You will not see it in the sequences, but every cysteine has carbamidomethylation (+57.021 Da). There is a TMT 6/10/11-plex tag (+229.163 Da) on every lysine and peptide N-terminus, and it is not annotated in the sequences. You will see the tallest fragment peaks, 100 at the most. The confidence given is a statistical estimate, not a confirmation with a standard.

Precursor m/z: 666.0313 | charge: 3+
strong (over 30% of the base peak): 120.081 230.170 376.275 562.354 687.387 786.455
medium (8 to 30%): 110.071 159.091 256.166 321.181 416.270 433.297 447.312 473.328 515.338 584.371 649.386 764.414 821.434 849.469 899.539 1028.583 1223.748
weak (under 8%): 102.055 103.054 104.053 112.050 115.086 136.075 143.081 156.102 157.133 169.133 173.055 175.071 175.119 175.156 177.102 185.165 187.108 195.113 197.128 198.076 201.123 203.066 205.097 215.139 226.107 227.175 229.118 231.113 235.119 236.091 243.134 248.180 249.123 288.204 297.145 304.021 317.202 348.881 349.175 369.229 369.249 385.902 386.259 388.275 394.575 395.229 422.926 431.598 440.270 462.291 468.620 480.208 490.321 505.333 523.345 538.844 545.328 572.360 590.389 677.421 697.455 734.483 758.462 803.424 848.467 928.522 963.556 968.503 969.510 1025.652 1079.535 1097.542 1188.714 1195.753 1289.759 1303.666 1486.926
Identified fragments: 102.055 imm E; 120.081 imm F; 159.091 imm W; 173.055 int GD; 175.071 int N(+0.98)S-CO; 177.102 int FG-CO; 203.066 int N(+0.98)S; 205.097 int FG; 215.139 int LE-CO; 230.170 whole tag; 243.134 int LE; 256.166 int VVG; 317.202 b(1); 376.275 y(1); 388.275 a(2); 416.270 b(2); 515.338 b(3); 545.328 y(2)-NH3; 562.354 y(2); 572.360 b(4); 649.386 y(3); 687.387 b(5); 758.462 a(6); 764.414 y(4); 786.455 b(6); 803.424 y(5)-H2O; 821.434 y(5); 899.539 b(7); 968.503 y(6); 969.510 y(6) M+1; 1028.583 b(8); 1079.535 y(7)-H2O; 1097.542 y(7)
Top candidate: SVVGDVLEFGN(+0.98)SWK, confident, 99%
Modified residues: deamidation on N11 | Formula: C86[13C]8H144N18[15N]2O27 | Theoretical neutral mass: 1995.0719 Da | Matched intensity: 66% | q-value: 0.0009 | From protein: Mucin-5AC (MUC5AC, P98088) | Residues: 1053-1066 | Organism: Homo sapiens | Precursor neutral mass: 1995.072 Da | Residues whose order the peaks leave open: none

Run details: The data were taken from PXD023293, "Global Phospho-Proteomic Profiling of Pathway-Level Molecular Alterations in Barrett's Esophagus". Organism: Homo sapiens. The sample was digested using trypsin. Measured on Q Exactive HF-X. The software merged each recognised isotope cluster into one peak at charge 1.